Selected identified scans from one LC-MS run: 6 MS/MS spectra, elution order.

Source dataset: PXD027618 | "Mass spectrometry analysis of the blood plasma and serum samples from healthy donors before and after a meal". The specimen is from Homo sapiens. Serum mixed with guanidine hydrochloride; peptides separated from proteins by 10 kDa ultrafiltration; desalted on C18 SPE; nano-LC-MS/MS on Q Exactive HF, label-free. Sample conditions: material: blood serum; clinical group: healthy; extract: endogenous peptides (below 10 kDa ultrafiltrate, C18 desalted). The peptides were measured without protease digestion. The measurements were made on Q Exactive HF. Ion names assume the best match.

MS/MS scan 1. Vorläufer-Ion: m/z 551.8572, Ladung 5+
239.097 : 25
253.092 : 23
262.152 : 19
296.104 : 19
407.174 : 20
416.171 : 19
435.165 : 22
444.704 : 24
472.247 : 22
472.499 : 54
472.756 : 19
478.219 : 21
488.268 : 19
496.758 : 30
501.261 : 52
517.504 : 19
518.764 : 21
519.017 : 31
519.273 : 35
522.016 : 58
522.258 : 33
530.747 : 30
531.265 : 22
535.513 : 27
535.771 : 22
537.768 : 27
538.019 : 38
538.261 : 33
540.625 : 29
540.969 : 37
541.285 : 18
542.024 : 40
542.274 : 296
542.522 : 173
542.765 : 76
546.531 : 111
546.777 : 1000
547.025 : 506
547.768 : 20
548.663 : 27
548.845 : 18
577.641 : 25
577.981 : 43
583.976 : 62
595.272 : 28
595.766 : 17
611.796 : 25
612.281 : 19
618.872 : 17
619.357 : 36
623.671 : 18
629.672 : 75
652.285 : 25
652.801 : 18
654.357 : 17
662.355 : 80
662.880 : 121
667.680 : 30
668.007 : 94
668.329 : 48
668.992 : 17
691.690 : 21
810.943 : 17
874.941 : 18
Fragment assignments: y2 at 262.15 | b7²⁺ at 444.70 | y4 at 478.22 | y8²⁺ at 496.76 | b9²⁺ at 530.75 | b4 at 531.27 | b10²⁺ at 595.27 | b10²⁺ 13C at 595.77 | y10²⁺ at 611.80 | b11²⁺ at 652.29
Proposed peptide: SRRMQNDTAENETTEKEEKSESR
Assignment confidence: 0.90
Theoretical neutral mass: 2754.2475 Da; Mass error: +0.8 ppm; Share of listed intensity explained: 6%; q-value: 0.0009; From protein: Caldesmon (CALD1, Q05682); Order not fixed by the main ion series: S1-M4, Q5-D7, T8-A9, E12-T13, T14-E15, K16-K19, S20-E21, S22-R23

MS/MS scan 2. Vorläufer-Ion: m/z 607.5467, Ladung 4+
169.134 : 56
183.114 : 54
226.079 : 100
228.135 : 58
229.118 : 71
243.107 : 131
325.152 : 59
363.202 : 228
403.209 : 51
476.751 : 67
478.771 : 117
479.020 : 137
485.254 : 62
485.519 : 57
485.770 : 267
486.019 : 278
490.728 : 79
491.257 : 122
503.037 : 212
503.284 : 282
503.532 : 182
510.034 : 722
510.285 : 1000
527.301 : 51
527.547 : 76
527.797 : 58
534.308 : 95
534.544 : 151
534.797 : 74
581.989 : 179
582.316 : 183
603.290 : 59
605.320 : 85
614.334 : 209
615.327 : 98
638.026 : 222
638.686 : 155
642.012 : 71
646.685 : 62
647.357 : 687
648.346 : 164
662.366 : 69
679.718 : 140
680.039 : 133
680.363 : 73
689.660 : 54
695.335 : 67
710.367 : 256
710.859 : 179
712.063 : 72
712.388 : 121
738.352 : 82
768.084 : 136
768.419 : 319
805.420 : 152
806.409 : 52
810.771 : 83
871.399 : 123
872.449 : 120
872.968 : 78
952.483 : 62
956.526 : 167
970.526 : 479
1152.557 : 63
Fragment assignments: y8²⁺ at 403.21 | y9²⁺ at 476.75 | parent-NH3⁴⁺ at 603.29 | y20³⁺ at 695.34 | y14²⁺ at 710.37 | y14²⁺ 13C at 710.86 | b14²⁺ at 738.35 | y8 at 805.42 | b8 at 871.40 | y9 at 952.48 | y11 at 1152.56
Proposed peptide: NTKESSSHHPGIAEFPSRGKSSS
Assignment confidence: 0.90
Theoretical neutral mass: 2426.1575 Da; Mass error: +0.1 ppm; Share of listed intensity explained: 11%; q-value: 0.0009; From protein: Fibrinogen alpha chain (FGA, P02671); Order not fixed by the main ion series: N1-K3, E4-H8, P10-I12, A13-E14, P16-S23

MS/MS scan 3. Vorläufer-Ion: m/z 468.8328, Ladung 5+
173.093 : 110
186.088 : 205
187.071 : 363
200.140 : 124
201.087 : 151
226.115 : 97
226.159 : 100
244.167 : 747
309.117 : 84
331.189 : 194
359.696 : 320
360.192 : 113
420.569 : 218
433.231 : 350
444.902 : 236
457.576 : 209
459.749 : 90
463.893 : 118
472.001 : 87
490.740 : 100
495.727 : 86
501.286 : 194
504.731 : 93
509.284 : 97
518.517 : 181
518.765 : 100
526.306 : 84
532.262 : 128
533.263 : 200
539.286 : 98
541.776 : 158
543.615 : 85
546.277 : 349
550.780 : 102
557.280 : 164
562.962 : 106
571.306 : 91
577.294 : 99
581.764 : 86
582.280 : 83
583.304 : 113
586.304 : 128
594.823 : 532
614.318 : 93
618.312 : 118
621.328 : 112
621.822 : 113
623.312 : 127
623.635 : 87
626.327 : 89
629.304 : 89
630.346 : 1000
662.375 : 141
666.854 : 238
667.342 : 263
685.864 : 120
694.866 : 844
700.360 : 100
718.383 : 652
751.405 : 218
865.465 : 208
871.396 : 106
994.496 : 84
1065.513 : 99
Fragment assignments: y7²⁺ at 359.70 | y4-H2O at 360.19 | y8²⁺ at 433.23 | y13³⁺ at 444.90 | b9-H2O²⁺ at 495.73 | b9²⁺ at 504.73 | int(PSRGK) at 526.31 | y10²⁺ at 533.26 | b11²⁺ at 581.76 | y12²⁺ at 618.31 | y6 at 621.33 | y18³⁺ at 623.31 | b6-H2O at 629.30 | y13²⁺ at 666.85 | y7-H2O at 700.36 | y7 at 718.38 | y8 at 865.47 | b8 at 871.40 | y9 at 994.50 | y10 at 1065.51
Proposed peptide: NTKESSSHHPGIAEFPSRGKSS
Assignment confidence: 0.90
Theoretical neutral mass: 2339.1254 Da; Mass error: +0.9 ppm; Share of listed intensity explained: 29%; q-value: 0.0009; From protein: Fibrinogen alpha chain (FGA, P02671); Order not fixed by the main ion series: N1-E4, S5-H8, S17-S22

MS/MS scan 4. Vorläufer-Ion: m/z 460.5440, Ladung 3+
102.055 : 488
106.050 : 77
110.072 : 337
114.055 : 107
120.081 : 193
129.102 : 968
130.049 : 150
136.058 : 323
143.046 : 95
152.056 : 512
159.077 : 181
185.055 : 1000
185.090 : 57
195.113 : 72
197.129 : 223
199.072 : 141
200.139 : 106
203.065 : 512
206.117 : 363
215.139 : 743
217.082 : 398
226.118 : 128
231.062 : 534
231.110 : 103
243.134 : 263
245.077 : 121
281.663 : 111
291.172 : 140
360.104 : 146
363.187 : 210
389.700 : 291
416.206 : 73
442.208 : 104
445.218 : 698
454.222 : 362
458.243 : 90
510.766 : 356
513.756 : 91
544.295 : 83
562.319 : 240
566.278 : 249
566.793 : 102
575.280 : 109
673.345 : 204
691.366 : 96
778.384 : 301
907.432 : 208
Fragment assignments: Imm-E at 102.06 | y1 at 106.05 | int(AK) at 200.14 | a2 at 203.07 | int(EI-CO) at 215.14 | y2-H2O at 217.08 | b2 at 231.06 | int(EI) at 243.13 | int(DE) at 245.08 | y5²⁺ at 281.66 | b3 at 360.10 | y3 at 363.19 | y7²⁺ at 389.70 | y8-H2O²⁺ at 445.22 | y8²⁺ at 454.22 | y9²⁺ at 510.77 | y5 at 562.32 | y10-H2O²⁺ at 566.28 | y10²⁺ at 575.28 | y6-H2O at 673.35 | y6 at 691.37 | y7 at 778.38 | y8 at 907.43
Proposed peptide: DDEIESEAKKES
Assignment confidence: 0.99
Theoretical neutral mass: 1378.6100 Da; Mass error: +0.1 ppm; Share of listed intensity explained: 55%; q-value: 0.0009; From protein: Nexilin (NEXN, Q0ZGT2); Order not fixed by the main ion series: A8-K9, K10-E11

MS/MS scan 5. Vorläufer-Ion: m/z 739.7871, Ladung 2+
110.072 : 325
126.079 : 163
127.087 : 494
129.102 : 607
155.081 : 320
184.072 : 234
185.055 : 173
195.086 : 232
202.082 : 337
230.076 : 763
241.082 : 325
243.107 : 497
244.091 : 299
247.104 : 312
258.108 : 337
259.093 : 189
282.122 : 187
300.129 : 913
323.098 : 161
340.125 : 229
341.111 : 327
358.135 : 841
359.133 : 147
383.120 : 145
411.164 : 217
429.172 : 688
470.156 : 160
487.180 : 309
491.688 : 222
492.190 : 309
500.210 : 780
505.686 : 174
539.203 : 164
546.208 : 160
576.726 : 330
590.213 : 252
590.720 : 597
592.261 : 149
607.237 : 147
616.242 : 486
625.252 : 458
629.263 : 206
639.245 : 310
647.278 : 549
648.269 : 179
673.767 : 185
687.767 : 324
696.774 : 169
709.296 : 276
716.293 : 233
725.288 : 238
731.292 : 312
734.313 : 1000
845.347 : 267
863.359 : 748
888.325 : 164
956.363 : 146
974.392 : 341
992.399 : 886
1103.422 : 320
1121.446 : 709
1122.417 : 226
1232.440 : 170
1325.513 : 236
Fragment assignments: Imm-H at 110.07 | int(GH) at 195.09 | a2 at 202.08 | b2 at 230.08 | int(EE-H2O) at 241.08 | y2 at 243.11 | int(DQ) at 244.09 | int(QE) at 258.11 | int(EE) at 259.09 | y3-H2O at 282.12 | y3 at 300.13 | b3-H2O at 340.13 | b3-NH3 at 341.11 | b3 at 358.14 | b3 13C at 359.13 | y4-H2O at 411.16 | y4 at 429.17 | b4-NH3 at 470.16 | b4 at 487.18 | y5 at 500.21 | y11²⁺ at 625.25 | y6-H2O at 629.26 | y6 at 647.28 | y12-H2O²⁺ at 673.77 | y7-H2O at 716.29 | y7 at 734.31 | y8-H2O at 845.35 | y8 at 863.36 | y9-H2O at 974.39 | y9 at 992.40 | y10-H2O at 1103.42 | y10 at 1121.45
Proposed peptide: NDQEEESFAEGHS
Assignment confidence: 0.99
Theoretical neutral mass: 1477.5593 Da; Mass error: +0.2 ppm; Share of listed intensity explained: 63%; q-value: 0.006; From protein: Caveolae-associated protein 2 (CAVIN2, O95810); Order not fixed by the main ion series: N1-D2, H12-S13

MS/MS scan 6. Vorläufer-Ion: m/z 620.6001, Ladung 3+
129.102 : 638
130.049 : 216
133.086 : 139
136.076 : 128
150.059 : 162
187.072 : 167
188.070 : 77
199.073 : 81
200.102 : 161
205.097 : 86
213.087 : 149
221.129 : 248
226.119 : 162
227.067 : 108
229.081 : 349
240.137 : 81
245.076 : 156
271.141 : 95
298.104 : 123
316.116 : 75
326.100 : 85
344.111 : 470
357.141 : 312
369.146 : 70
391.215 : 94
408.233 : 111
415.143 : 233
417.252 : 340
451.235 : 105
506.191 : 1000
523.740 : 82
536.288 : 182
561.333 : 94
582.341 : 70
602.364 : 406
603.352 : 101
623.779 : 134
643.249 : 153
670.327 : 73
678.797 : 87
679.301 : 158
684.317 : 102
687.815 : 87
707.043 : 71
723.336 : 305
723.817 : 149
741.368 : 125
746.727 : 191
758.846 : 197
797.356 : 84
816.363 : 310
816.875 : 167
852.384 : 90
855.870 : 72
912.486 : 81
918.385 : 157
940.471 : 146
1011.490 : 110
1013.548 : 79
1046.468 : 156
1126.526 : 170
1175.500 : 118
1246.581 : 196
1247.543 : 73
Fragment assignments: y1 at 150.06 | int(DA) at 187.07 | int(AQ) at 200.10 | int(ED-H2O) at 227.07 | b2 at 229.08 | int(ED) at 245.08 | int(AAQ) at 271.14 | a3 at 316.12 | b3-H2O at 326.10 | b3 at 344.11 | int(PGSD) at 357.14 | b4 at 415.14 | y5 at 506.19 | y9²⁺ at 523.74 | y11²⁺ at 623.78 | y6 at 643.25 | y12-H2O²⁺ at 678.80 | y12-NH3²⁺ at 679.30 | y12²⁺ at 687.82 | y13²⁺ at 723.34 | y14²⁺ at 758.85 | y15²⁺ at 816.36 | y15²⁺ 13C at 816.88 | b16²⁺ at 855.87 | y8 at 918.39 | y9 at 1046.47 | y10 at 1175.50 | y11 at 1246.58
Proposed peptide: [Acetyl]-GEDAAQAEKFQHPGSDM
Assignment confidence: 0.99
Theoretical neutral mass: 1858.7792 Da; Mass error: -0.4 ppm; Share of listed intensity explained: 52%; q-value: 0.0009; From protein: Caveolae-associated protein 2 (CAVIN2, O95810); Order not fixed by the main ion series: G1-E2, F10-Q11, P13-D16